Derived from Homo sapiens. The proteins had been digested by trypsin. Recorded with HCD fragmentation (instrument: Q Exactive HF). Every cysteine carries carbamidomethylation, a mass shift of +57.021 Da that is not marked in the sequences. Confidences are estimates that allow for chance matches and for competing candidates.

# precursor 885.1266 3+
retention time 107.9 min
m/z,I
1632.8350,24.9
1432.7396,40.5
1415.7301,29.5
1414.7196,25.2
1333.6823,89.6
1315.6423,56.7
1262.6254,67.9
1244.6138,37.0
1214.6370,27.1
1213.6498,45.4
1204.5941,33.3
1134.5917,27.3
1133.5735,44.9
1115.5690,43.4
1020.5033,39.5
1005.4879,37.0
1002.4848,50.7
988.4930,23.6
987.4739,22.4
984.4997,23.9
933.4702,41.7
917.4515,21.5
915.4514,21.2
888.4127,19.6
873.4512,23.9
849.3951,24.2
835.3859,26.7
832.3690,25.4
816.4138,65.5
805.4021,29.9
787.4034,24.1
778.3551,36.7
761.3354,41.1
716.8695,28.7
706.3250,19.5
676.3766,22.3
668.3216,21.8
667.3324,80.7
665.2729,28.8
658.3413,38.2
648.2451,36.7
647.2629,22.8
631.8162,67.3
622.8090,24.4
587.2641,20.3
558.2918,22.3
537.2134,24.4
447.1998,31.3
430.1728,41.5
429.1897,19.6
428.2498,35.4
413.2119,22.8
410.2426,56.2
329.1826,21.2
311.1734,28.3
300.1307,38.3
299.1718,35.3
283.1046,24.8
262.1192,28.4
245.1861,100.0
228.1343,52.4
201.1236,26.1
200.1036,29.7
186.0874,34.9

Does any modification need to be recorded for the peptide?
None to report.

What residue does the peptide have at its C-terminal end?
The residue is leucine or isoleucine (L/I).

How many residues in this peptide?
25 amino acid residues.

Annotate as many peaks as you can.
{"245.1861": "y2", "228.1343": "b3", "329.1826": "b4", "428.2498": "b5", "676.3766": "b7", "805.4021": "b8", "933.4702": "b9", "1020.5033": "b10", "1133.5735": "b11", "1262.6254": "b12", "1333.6823": "b13", "1432.7396": "b14", "1204.5941": "y11-NH3", "311.1734": "b4-H2O", "410.2426": "b5-H2O", "787.4034": "b8-H2O", "915.4514": "b9-H2O", "1002.4848": "b10-H2O", "1115.5690": "b11-H2O", "1244.6138": "b12-H2O", "1315.6423": "b13-H2O", "1414.7196": "b14-H2O", "186.0874": "internal GQ", "200.1036": "internal QA", "201.1236": "internal TV", "262.1192": "internal FN", "299.1718": "internal AVQ", "300.1307": "internal NGQ", "413.2119": "internal NGQL", "447.1998": "internal FNGQ", "1415.7301": "b14-H2O iso1"}

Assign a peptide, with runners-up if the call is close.
GIGTVTFEQSIEAVQAISMFNGQLL
Probability correct: 98%